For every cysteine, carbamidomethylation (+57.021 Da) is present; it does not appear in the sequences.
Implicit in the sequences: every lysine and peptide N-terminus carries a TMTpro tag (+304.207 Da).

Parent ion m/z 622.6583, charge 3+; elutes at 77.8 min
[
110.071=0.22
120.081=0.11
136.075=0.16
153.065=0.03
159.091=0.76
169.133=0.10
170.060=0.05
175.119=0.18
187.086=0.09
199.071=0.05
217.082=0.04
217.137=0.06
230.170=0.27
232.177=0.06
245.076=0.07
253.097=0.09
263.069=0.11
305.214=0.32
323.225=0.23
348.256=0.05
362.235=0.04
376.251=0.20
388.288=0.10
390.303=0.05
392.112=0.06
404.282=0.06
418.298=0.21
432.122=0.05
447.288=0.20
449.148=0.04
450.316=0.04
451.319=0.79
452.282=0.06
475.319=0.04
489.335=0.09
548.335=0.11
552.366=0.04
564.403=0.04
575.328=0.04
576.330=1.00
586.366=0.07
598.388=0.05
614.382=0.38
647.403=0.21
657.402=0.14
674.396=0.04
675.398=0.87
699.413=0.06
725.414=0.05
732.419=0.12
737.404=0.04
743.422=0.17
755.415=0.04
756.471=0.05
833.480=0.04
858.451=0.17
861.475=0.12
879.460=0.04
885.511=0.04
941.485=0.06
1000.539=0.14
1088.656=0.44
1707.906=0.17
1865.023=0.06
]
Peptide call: AAEVWM(+15.99)DEYK
Estimated confidence: secure, 99%
Elemental formula: C72[13C]14H130N14[15N]4O25S
Error: +0.2 ppm
Share of listed intensity explained: 60%
Backbone bonds with an ion: 9 of 9
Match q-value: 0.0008
Measured neutral mass: 1864.953 Da
Residues whose order the peaks leave open: none
Ion assignments:
imm. Y	136.075
imm. W	159.091
DE-CO internal	217.082
DE internal	245.076
M(+15.99)D internal	263.069
whole tag	305.214
a1+	348.256
b1+	376.251
M(+15.99)DE internal	392.112
b2+	447.288
WM(+15.99)D internal	449.148
y1+	451.319
a3+	548.335
b3+	576.330
y2+	614.382
a4+	647.403
b4+	675.398
y3-H2O+	725.414
y3+	743.422
a5+	833.480
y4+	858.451
b5+	861.475
y5-CH4SO+	941.485

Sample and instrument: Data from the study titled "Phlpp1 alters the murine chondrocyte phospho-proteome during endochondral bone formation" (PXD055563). The sample analysed here came from Mus musculus. The enzyme used for digestion was trypsin. Recorded on Orbitrap Fusion Lumos.